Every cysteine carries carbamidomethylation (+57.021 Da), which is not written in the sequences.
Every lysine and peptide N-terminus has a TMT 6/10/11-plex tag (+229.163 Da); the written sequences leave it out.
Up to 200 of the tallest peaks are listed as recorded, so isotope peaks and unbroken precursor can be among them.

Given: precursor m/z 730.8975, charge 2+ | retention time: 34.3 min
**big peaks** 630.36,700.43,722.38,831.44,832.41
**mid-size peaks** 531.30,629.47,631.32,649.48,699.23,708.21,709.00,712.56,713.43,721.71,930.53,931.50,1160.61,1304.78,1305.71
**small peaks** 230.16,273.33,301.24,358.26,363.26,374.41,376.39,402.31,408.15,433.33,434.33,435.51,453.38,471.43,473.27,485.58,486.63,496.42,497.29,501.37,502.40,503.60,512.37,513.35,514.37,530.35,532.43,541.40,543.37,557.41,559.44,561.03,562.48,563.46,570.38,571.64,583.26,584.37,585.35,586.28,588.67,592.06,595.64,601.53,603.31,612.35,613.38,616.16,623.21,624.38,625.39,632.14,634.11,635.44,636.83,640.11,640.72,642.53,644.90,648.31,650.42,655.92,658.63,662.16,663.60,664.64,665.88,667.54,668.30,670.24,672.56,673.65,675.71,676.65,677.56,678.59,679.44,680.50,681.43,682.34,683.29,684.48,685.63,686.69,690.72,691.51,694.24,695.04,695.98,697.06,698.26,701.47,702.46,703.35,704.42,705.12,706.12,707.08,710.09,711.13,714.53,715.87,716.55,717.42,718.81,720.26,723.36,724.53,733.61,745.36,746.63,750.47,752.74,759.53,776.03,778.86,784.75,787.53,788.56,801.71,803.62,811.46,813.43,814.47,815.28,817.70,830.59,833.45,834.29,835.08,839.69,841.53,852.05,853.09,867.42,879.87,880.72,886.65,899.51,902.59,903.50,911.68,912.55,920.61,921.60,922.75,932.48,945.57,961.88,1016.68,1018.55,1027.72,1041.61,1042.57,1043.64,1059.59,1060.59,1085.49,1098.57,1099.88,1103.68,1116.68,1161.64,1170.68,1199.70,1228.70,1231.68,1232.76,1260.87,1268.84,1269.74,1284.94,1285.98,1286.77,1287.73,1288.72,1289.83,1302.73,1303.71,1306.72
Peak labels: 301.24 (b1), 402.31 (b2), 530.35 (b3), 531.30 (y5), 532.43 (y5 isotope), 629.47 (b4), 630.36 (y6), 631.32 (y6 isotope), 716.55 (b5), 717.42 (b5 isotope), 722.38 (p-18(2+)), 813.43 (b6-18), 831.44 (b6), 832.41 (y8), 833.45 (y8 isotope), 930.53 (b7), 931.50 (y9), 932.48 (y9 isotope), 1042.57 (y10-17), 1043.64 (y10-17 isotope), 1059.59 (y10), 1060.59 (y10 isotope), 1098.57 (b9), 1160.61 (y11), 1161.64 (y11 isotope)
Best hit: ATQVSDVPATSR
Chance of being right: 0.99
Also possible: nothing close
Elemental formula: C58[13C]4H106N17[15N]O22; Monoisotopic mass: 1459.7834 Da; Error: -2.0 ppm; Share of listed intensity explained: 46%; Bond coverage: 8 of 11; Protein: Coiled-coil domain-containing protein 22 (CCDC22, O60826); Species: Homo sapiens; Specificity: one end was not made by the enzyme; Residues whose order the peaks leave open: P8-A9, T10-R12

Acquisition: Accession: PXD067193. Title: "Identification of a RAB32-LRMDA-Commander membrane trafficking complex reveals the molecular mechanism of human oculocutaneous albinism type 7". The sample originates from Homo sapiens. Proteolysis: trypsin. MS2 fragmentation method: CID. Fragment masses are of low resolution, good to about 0.5 m/z.